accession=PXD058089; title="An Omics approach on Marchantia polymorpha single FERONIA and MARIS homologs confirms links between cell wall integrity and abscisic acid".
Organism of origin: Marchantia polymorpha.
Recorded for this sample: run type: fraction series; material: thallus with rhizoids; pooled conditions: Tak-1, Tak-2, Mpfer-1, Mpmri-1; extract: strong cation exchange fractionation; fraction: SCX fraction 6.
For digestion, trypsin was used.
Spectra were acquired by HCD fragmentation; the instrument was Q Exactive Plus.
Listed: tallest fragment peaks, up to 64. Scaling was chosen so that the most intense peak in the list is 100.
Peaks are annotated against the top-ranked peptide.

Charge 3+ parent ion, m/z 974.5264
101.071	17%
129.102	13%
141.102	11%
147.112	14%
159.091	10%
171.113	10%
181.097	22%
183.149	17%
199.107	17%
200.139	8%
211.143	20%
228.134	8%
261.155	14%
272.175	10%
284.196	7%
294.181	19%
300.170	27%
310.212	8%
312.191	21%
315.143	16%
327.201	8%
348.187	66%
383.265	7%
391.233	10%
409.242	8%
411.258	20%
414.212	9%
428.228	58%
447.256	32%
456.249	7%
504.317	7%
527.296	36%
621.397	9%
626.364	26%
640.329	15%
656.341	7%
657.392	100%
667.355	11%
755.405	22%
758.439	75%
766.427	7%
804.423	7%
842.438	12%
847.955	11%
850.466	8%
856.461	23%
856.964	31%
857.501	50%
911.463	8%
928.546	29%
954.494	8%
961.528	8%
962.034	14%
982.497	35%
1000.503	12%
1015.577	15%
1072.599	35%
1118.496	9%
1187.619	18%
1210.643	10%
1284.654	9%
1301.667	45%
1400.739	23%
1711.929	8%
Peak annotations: 147.112 -> y(1), 261.155 -> y(2), 348.187 -> y(3), 447.256 -> y(4), 657.392 -> y(6), 758.439 -> y(7), 857.501 -> y(8), 928.546 -> y(9), 1015.577 -> y(10), 1072.599 -> y(11), 1187.619 -> y(12), 1301.667 -> y(13), 1400.739 -> y(14), 1711.929 -> y(17), 856.461 -> y(17)++, 961.528 -> y(19)++, 300.170 -> b(2), 428.228 -> b(3), 527.296 -> b(4), 626.364 -> b(5), 755.405 -> b(6), 842.438 -> b(7), 1000.503 -> b(9), 1210.643 -> b(11), 129.102 -> y(1)-H2O, 847.955 -> y(17)-NH3++, 911.463 -> b(8)-H2O, 982.497 -> b(9)-H2O, 272.175 -> a(2), 171.113 -> internal AV, 181.097 -> internal PT-H2O, 183.149 -> internal PL-CO, 199.107 -> internal PT, 200.139 -> internal QV-CO, 211.143 -> internal PL, 228.134 -> internal QV, 294.181 -> internal LPT-H2O, 310.212 -> internal PIV, 312.191 -> internal LPT, 315.143 -> internal WQ, 327.201 -> internal QVV, 409.242 -> internal PLPT, 411.258 -> internal PTIV, 414.212 -> internal WQV, 621.397 -> internal PLPTIV, 640.329 -> internal PTIVND, 101.071 -> imm Q, 159.091 -> imm W, 856.964 -> y(17)++ isotope, 962.034 -> y(19)++ isotope
Top hit: LWQVVESSAPLPTIVNDGSAVTPIVSNK
Chance of being right: 99%
Not ruled out: none found
Modifications: none; Chemical formula: C131H213N33O42; Calculated mass: 2920.5546 Da; Mass error: +1.0 ppm; Measured neutral mass: 2920.557 Da; Residues the ladder does not order: L1-W2, S8-A9, P10-L11, P12-I14, P23-I24